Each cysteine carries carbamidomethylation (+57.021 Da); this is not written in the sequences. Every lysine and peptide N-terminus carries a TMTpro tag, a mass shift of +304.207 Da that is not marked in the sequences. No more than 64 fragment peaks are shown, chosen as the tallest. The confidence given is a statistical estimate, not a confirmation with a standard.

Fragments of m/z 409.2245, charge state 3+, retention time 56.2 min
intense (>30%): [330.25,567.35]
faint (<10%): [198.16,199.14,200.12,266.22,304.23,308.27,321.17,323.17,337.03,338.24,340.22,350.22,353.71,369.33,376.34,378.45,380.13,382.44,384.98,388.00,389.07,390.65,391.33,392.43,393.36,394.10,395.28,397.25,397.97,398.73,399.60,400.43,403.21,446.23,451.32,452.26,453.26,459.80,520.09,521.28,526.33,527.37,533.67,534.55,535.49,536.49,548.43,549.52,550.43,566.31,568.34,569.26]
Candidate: FDGRPSSR (0.80)
Observed mass: 1224.652 Da
Annotated peaks:
m/z 330.25: y6 2+
m/z 567.35: b2
m/z 568.34: b2 iso1
m/z 446.23: y4

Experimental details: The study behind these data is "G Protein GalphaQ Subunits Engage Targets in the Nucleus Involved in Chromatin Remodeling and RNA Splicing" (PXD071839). This sample is of Homo sapiens origin. Conditions of this sample: strain: HEK293A; material: cells; extract: streptavidin pulldown of biotinylated proteins; multiplexed conditions: Galphaq(Q209L)-TurboID, Galphaq(wild type)-TurboID, TurboID-CaaX control. Enzymatic digestion was performed using trypsin. Spectra were recorded on Orbitrap Fusion using CID fragmentation. Fragment m/z values are accurate only to about 0.5.